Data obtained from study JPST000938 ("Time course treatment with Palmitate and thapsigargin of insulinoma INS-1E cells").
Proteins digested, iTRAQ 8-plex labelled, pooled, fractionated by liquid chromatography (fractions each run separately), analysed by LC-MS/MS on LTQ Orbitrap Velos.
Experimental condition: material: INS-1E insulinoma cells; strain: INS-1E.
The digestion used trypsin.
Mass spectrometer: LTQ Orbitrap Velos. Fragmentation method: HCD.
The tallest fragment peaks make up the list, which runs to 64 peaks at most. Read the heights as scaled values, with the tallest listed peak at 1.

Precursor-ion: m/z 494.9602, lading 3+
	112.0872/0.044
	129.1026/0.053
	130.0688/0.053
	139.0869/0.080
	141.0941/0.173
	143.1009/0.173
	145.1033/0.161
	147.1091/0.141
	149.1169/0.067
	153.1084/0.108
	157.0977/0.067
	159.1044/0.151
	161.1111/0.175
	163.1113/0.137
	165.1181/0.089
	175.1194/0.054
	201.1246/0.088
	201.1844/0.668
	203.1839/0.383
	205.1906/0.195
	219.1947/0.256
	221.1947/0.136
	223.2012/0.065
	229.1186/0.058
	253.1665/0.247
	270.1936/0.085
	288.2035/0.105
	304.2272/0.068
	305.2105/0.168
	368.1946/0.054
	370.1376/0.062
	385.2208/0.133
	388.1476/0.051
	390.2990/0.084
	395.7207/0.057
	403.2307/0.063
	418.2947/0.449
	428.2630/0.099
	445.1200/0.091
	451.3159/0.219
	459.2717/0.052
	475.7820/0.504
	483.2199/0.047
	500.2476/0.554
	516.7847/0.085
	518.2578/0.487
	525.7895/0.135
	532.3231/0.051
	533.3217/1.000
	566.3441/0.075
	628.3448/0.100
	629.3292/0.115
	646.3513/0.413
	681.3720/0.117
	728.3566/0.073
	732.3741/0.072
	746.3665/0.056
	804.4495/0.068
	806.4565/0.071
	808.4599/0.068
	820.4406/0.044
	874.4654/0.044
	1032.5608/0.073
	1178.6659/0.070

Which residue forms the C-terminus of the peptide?
Lysine, i.e. K.

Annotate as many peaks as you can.
112.09 Imm-R-NH3, 305.21 cleaved tag, 385.22 internal DLR, 390.30 a1, 418.29 b1, 451.32 y1, 459.27 b5++, 475.78 y5++, 500.25 internal DLRD, 516.78 b6++, 533.32 b2, 566.34 y2, 681.37 y3, 820.44 y4-NH3, 1032.56 b6

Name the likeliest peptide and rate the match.
[+304.2054]-LDLRDDK[+304.2054]
Conf.: 0.99
Could also be: none found

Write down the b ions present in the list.
b1, b2, b5 and b6.

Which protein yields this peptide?
Ras-related C3 botulinum toxin substrate 1 (Rac1, Q6RUV5, Rattus norvegicus), residues 117 to 123; it is shared, with other genes numbering 2.